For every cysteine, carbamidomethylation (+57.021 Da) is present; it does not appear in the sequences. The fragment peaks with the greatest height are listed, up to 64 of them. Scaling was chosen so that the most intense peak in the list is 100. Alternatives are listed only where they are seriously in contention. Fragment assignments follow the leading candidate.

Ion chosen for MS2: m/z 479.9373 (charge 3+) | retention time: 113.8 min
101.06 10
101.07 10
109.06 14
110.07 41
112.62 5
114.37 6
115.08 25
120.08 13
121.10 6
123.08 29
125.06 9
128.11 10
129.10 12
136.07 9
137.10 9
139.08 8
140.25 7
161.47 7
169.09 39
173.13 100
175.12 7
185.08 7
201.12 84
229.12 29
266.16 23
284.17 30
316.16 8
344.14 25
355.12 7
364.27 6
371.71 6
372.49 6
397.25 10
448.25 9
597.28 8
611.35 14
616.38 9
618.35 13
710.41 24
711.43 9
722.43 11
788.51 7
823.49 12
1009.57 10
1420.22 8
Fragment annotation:
mz,ion
284.17,y(2) +HK
397.25,y(3) +I
611.35,y(5) +DV
710.41,y(6) +V
823.49,y(7) +I
1009.57,y(9) +DA
201.12,b(2) +TV
316.16,b(3) +D
129.10,y(1)-18
266.16,y(2)-18
597.28,b(6)-18
173.13,a(2)
229.12,DI internal
344.14,DID internal
110.07,imm. H
Shortlist:
1) TVDIDAIVDVIHK (99%)
Calculated monoisotopic mass: 1436.7875 Da | Precursor error: +1.8 ppm | Source protein: PLD3_4 (MEDL_45614, A0A8S3TNL2) | Location: 316-328 | Organism: Mytilus edulis | Observed mass: 1436.790 Da | Order not shown by the fragments: T1-V2, D5-A6, D9-V10, H12-K13

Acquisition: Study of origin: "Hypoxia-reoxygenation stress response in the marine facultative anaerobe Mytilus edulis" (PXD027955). Sample species: Mytilus edulis. Protease used: trypsin. Measured on Q Exactive.